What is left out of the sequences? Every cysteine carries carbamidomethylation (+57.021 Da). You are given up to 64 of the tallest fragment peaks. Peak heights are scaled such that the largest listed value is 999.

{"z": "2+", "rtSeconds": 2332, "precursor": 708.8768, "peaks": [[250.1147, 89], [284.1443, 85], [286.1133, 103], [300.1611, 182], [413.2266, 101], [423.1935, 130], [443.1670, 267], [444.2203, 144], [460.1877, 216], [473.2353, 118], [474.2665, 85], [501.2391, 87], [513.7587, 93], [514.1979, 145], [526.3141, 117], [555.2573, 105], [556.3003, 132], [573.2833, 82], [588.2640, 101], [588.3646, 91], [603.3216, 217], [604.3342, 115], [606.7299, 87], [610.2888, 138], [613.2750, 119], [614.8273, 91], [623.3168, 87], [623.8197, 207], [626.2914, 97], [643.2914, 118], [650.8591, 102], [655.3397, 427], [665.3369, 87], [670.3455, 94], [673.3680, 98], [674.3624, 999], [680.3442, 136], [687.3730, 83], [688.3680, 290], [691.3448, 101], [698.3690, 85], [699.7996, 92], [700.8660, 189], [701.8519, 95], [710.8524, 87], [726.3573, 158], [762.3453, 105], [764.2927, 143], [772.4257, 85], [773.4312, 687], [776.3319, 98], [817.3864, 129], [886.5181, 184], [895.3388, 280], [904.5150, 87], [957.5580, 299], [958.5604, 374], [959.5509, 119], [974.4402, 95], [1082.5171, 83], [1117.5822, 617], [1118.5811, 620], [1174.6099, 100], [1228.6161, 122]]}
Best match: K(+43.01)QCALVALEDVK
Confidence in the match: strong
Mods: carbamylation on K1 | Chemical formula: C60H105N17O20S | Calculated mass: 1415.7443 Da | Error: -3.7 ppm | Bonds covered: 7 of 11 | Precursor neutral mass: 1415.739 Da
Matched peaks:
603.3216: y5
674.3624: y6
773.4312: y7
886.5181: y8
957.5580: y9
1117.5822: y10
623.3168: y11^2+
300.1611: b2
460.1877: b3
1228.6161: y11-NH3
614.8273: y11-NH3^2+
443.1670: b3-NH3
514.1979: b4-NH3
626.2914: b5-H2O
726.3573: b6-NH3
444.2203: CALV internal
1118.5811: y10 M+1

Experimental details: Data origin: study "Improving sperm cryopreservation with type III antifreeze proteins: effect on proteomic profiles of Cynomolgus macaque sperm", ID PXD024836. The sample: organism: Macaca fascicularis; material: sperm. Digestion enzyme: trypsin. Which instrument? timsTOF Pro.